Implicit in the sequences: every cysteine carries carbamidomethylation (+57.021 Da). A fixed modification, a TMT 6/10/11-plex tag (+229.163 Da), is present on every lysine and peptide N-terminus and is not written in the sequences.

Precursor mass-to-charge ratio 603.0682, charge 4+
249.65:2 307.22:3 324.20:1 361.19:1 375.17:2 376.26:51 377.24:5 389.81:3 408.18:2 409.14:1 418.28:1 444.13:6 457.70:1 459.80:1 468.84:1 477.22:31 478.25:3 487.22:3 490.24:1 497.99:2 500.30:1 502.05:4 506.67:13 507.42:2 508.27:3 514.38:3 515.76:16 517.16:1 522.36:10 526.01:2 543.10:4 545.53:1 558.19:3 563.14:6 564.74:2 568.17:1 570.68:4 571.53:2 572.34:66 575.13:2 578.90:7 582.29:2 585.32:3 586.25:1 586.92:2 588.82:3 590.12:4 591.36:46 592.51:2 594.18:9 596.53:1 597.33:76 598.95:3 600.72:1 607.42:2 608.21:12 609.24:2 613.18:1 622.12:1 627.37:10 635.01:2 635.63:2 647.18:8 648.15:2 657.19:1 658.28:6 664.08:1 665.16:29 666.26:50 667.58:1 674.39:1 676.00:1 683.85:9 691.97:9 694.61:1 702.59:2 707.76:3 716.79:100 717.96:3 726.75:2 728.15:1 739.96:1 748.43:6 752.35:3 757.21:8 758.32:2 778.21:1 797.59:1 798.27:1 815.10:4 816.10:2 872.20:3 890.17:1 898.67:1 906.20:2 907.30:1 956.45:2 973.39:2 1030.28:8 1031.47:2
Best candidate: VYNWNHIILLVSDDHEGR, probable, 90%
Modified residues: only the fixed ones | Formula: C106[13C]4H166N29[15N]O31 | Intensity explained: 8% | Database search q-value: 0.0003 | Protein match: Glutamate receptor ionotropic, NMDA 1 (Grin1, P35438) | Position in protein: 157-174 | Species: Mus musculus | Neutral mass: 2408.244 Da | Residues whose order the peaks leave open: V1-N5, S12-R18
What each peak is: y7++ (408.18) | y9++ (514.38) | y11++ (627.37) | y13++ (752.35) | b6++ (522.36) | b7++ (578.90) | b9++ (691.97) | b10++ (748.43) | y12++ or b15+++ (683.85)

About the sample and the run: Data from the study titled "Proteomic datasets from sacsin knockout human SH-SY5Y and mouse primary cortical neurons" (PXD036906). The sample analysed here came from Mus musculus. Proteolytic enzyme: trypsin. The experiment used CID for fragmentation. Expect fragment mass errors of up to 0.5 m/z.